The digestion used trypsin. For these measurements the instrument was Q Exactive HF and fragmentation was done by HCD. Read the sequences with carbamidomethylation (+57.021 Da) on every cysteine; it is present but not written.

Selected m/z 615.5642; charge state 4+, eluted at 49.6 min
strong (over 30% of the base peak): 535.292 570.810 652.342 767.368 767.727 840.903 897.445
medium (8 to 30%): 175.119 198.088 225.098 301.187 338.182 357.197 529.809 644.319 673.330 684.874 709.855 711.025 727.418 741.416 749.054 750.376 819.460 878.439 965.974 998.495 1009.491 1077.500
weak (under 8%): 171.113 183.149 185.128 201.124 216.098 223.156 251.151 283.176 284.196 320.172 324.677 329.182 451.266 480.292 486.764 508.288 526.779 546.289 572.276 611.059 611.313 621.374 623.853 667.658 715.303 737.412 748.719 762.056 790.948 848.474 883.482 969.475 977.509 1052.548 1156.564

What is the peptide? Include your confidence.
GTGLISHIFDDYAPVREGGLGER
Reliability: confident, 99%

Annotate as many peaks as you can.
internal GL: 171.11
y1: 175.12
b3-H2O: 198.09
internal IS: 201.12
b3: 216.10
internal HI-CO: 223.16
internal SH: 225.10
internal HI: 251.15
internal GLI: 284.20
a4: 301.19
internal ISH-H2O: 320.17
b7-H2O++: 324.68
b4: 329.18
internal ISH: 338.18
y10+++: 357.20
internal LISH: 451.27
y9++: 486.76
y10-NH3++: 526.78
y10++: 535.29
y11++: 570.81
precursor-H2O++++: 611.06
precursor-NH3++++: 611.31
y17+++: 644.32
y12++: 652.34
y18+++: 673.33
y13++: 709.86
y19+++: 711.03
y20+++: 748.72
y20+++ isotope: 749.05
y14++: 767.37
y21+++: 767.73
y15++: 840.90
y16++: 897.45
y17++: 965.97
y18++: 1009.49
y10-NH3: 1052.55
b11: 1156.56

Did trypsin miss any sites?
It contains 1, located after R16.

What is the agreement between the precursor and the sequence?
Referenced to the computed m/z of 615.5633, the error is +1.5 ppm.

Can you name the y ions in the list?
y1, y9, y10, y11, y12, y13, y14, y15, y16, y17, y18, y19, y20 and y21.